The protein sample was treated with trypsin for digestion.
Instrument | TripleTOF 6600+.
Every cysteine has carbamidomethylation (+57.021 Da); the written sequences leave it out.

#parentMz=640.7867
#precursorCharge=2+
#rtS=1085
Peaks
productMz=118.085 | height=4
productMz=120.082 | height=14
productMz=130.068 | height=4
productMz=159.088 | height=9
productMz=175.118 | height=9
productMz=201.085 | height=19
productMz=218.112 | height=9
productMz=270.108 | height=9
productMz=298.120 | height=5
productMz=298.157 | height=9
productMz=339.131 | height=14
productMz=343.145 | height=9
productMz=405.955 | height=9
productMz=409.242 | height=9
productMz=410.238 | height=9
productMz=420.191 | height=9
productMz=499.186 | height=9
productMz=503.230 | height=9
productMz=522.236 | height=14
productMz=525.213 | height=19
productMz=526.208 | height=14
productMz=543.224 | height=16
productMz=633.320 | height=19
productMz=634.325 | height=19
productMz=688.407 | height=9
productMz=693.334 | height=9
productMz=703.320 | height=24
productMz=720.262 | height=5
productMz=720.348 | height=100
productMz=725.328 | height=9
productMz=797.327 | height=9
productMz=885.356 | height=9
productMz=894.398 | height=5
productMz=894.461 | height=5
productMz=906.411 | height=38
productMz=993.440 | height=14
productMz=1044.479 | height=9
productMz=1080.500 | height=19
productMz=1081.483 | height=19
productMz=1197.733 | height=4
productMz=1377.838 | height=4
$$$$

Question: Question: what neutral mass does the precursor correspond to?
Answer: The calculation (m/z − 1.00728) × 2 returns 1279.559 Da.

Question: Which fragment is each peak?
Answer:
y1 175.12
y5 633.32
y6 720.35
y7 906.41
y8 993.44
y9 1080.50
b2 201.09
y6-NH3 703.32
b3-H2O 270.11
b5-H2O 543.22
imm(W) 159.09

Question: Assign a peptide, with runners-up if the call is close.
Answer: EASSWSSWGQR (0.99)

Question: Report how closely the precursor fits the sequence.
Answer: +0.5 ppm, based on a calculated m/z of 640.7864.

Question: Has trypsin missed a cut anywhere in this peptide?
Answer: No, none.

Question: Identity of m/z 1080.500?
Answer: The identity of the m/z 1080.500 peak is y9: the last 9 residues (SSWSSWGQR), charge 1+.